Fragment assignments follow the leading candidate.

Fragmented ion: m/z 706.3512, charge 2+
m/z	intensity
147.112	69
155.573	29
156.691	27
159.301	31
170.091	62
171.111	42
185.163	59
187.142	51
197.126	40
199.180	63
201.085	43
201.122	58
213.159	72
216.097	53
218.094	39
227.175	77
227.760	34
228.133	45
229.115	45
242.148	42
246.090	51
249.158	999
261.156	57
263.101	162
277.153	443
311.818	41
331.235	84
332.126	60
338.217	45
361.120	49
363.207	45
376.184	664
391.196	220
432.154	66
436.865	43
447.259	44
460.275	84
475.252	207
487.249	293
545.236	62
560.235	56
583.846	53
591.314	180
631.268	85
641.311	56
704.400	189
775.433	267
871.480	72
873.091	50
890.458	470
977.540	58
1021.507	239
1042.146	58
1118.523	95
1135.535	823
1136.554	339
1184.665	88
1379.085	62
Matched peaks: {"147.112": "y1", "331.235": "y3", "460.275": "y4", "591.314": "y5", "704.400": "y6", "775.433": "y7", "890.458": "y8", "1021.507": "y9", "1135.535": "y10", "277.153": "b2", "391.196": "b3", "1118.523": "y10-17", "249.158": "a2", "201.085": "int EA", "218.094": "int NM-28", "228.133": "int LN", "246.090": "int NM", "332.126": "int MEA", "432.154": "int NMDA"}
Candidates:
  YLNMDAIMEAIK 99%
Modified residues: none
Calculated mass: 1410.6887 Da
Bonds covered: 9 of 11
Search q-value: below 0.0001
Protein match: Propionyl-CoA carboxylase alpha chain, mitochondrial (PCCA, P05165)
Position in protein: 121-132
Organism: Homo sapiens
Termini: one end was not made by the enzyme

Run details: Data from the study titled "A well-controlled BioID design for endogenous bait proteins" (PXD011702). Biological source: Homo sapiens. The sample: strain: HCT116; material: cells; treatment: doxorubicin and biotin; dose: doxorubicin 1 µM; biotin 50 µM; time: 24 h; medium: McCoy's 5A with dialyzed FBS; extract: streptavidin enrichment of biotinylated proteins. The enzyme used for digestion was trypsin. Instrument | Q Exactive. Where isotope peaks gave a fragment's charge, it was converted to its singly charged m/z.